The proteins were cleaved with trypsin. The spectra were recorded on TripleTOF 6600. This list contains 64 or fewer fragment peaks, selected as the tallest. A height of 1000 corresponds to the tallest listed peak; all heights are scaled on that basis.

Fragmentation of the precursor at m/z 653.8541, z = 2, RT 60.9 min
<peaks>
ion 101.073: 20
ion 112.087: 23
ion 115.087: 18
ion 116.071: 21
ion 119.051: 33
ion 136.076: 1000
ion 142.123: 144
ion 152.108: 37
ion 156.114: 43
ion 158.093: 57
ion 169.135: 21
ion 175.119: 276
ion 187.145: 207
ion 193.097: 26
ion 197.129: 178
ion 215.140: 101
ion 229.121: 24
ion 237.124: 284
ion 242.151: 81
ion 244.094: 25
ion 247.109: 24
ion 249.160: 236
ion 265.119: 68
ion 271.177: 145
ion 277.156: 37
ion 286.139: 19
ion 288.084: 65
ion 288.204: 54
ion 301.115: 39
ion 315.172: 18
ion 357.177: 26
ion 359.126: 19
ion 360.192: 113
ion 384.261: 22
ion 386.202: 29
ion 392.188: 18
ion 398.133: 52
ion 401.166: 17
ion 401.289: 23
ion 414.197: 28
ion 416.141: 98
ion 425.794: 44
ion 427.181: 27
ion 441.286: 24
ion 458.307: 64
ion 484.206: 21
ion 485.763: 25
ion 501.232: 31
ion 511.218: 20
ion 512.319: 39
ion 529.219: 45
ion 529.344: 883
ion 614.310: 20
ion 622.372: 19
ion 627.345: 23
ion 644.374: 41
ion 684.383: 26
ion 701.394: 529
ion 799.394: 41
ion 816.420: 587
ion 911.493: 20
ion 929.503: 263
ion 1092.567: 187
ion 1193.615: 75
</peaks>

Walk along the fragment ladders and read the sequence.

The neutral mass of the precursor (m/z 653.8541, 2+) is 1305.694 Da.

Reading from the C-terminal end, the y series starts at water plus a proton (19.018):
y1 175.119: +156.101 = R
y2 288.204: +113.085 = L/I
y3 401.289: +113.085 = L/I
y4 458.307: +57.018 = G
y5 529.344: +71.037 = A
y6 644.374: +115.030 = D
y7 701.394: +57.020 = G
y8 816.420: +115.026 = D
y9 929.503: +113.083 = L/I
y10 1092.567: +163.064 = Y
y11 1193.615: +101.048 = T
What remains between the final y ion and the whole peptide (MH+)? 113.09 = L/I

The spectrum is assigned to ITYIDGDAGILR, calculated mass 1305.693 Da. The ladders do not distinguish L from I.

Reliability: 99%
Peak assignments:
y1	175.119
y2	288.204
y3	401.289
y4	458.307
y5	529.344
y6	644.374
y7	701.394
y8	816.420
y9	929.503
y10	1092.567
y11	1193.615
b2	215.140
y1-NH3	158.093
y2-NH3	271.177
y3-NH3	384.261
y4-NH3	441.286
y5-NH3	512.319
y6-NH3	627.345
y8-NH3	799.394
y9-H2O	911.493
b2-H2O	197.129
b3-H2O	360.192
a2	187.145
internal-TY-CO	237.124
internal-AGI	242.151
internal-GDA	244.094
internal-TY-H2O	247.109
internal-YI-CO	249.160
internal-TY	265.119
internal-YI	277.156
internal-IDG	286.139
internal-DGD	288.084
internal-GDAG	301.115
internal-DAGI	357.177
internal-IDGD	401.166
imm. R-NH3	112.087
imm. Y	136.076